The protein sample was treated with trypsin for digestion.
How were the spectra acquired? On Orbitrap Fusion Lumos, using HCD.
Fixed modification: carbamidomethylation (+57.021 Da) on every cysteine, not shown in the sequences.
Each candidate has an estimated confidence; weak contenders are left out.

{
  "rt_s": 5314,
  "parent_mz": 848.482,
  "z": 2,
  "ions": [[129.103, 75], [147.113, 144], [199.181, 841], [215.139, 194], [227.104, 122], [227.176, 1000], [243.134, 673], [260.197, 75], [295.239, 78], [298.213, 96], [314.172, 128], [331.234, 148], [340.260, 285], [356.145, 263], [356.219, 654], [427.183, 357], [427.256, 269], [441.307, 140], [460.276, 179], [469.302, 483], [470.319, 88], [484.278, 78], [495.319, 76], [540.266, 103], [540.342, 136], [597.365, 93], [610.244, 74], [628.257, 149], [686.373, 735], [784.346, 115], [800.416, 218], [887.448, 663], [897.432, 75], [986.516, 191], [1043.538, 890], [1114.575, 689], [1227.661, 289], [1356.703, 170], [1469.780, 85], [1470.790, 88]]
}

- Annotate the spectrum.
  y1 +K: 147.113
y2 +I: 260.197
y3 +A: 331.234
y4 +E: 460.276
y6 +PE: 686.373
y7 +N: 800.416
y8 +S: 887.448
y9 +V: 986.516
y10 +G: 1043.538
y11 +A: 1114.575
y12 +L: 1227.661
y13 +E: 1356.703
y14 +I: 1469.780
b2 +LI: 227.176
b3 +I: 340.260
b4 +E: 469.302
y1-18: 129.103
a2: 199.181
a4: 441.307
internal IE-28: 215.139
internal PE: 227.104
internal IE: 243.134
internal ELA: 314.172
internal PEE: 356.145
internal IIE: 356.219
internal PEEA: 427.183
internal IELA: 427.256
internal PEEAI: 540.266
y14 13C: 1470.790

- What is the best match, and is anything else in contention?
  LIIELAGVSNPEEAIK
Assignment confidence: 99%
Alternative assignments: none in contention

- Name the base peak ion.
  What appears at m/z 227.176 is b2, namely the first 2 residues (LI), charge 1+.